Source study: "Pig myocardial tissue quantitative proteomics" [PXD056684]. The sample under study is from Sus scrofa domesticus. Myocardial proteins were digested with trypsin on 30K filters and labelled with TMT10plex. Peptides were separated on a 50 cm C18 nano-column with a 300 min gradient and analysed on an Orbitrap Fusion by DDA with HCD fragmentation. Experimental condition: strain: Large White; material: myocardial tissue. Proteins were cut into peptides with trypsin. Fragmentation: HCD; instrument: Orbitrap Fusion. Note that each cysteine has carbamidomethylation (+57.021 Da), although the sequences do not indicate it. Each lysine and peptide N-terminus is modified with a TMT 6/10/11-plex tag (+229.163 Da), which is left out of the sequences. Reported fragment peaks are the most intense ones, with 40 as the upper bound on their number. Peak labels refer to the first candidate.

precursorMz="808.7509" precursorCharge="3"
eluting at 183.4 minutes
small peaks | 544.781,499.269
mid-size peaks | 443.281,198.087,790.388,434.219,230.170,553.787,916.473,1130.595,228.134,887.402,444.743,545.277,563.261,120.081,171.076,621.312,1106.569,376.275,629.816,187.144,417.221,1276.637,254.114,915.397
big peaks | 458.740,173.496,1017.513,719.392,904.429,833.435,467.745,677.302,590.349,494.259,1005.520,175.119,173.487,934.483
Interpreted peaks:
- y1 +R, 175.119
- y3 +CV, 434.219
- y4 +E, 563.261
- y5 +N, 677.302
- y6 +I, 790.388
- y7 +N, 904.429
- y8 +L, 1017.513
- y9 +I, 1130.595
- b2 +VN, 443.281
- b3 +F, 590.349
- b4 +E, 719.392
- b5 +N, 833.435
- b6 +T, 934.483
- b7 +A, 1005.520
- b8 +T, 1106.569
- y7-NH3, 887.402
- b6-H2O, 916.473
- b10-H2O, 1276.637
- internal LN, 228.134
- imm. F, 120.081
- tag ion, 230.170
Best match: VNFENTATSTILNINECVR
Match confidence: high, 99%
Error: -0.4 ppm
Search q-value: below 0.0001
Order taken from the database: V1-N2, S9-T10, C17-V18